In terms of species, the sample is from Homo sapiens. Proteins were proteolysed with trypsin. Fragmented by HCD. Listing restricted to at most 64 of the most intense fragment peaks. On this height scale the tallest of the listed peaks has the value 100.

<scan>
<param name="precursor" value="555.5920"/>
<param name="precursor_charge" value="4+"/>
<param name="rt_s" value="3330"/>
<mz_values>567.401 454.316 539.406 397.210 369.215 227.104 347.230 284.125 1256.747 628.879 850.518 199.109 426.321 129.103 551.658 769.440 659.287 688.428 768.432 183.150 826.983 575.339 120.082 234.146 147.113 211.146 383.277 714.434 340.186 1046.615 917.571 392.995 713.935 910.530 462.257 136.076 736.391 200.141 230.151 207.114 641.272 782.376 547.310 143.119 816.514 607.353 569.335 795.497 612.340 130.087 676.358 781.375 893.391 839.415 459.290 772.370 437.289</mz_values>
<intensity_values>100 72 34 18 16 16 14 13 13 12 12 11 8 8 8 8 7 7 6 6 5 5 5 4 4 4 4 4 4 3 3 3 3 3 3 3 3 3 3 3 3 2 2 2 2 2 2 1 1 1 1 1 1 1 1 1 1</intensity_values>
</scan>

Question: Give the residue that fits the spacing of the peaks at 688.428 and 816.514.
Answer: Between the peaks lies a gap of 128.086, matching lysine (K), for which the residue mass is 128.095.

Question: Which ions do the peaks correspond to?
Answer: 129.10 (y1-H2O), 130.09 (y1-NH3), 147.11 (y1), 183.15 (int. IP-CO), 199.11 (int. PE-CO), 211.15 (int. IP), 227.10 (int. PE), 230.15 (int. TK), 234.15 (y2), 284.13 (int. PEG), 340.19 (int. IPE), 347.23 (y3), 383.28 (b3), 397.21 (int. IPEG), 426.32 (a4), 437.29 (b4-NH3), 454.32 (b4), 459.29 (y8²⁺), 462.26 (y4), 539.41 (a5), 551.66 (y15³⁺), 567.40 (b5), 569.34 (int. PIETK), 575.34 (y5), 628.88 (y11²⁺), 688.43 (y6), 713.94 (y13²⁺), 714.43 (y13²⁺+i), 769.44 (y14-H2O²⁺), 816.51 (y7), 826.98 (y15²⁺), 850.52 (b8), 910.53 (y17-NH3²⁺), 917.57 (y8), 1046.62 (y9), 1256.75 (y11)

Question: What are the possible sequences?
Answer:
1. RLIAIPEGIPIETKILDLSK [almost certain, 99%]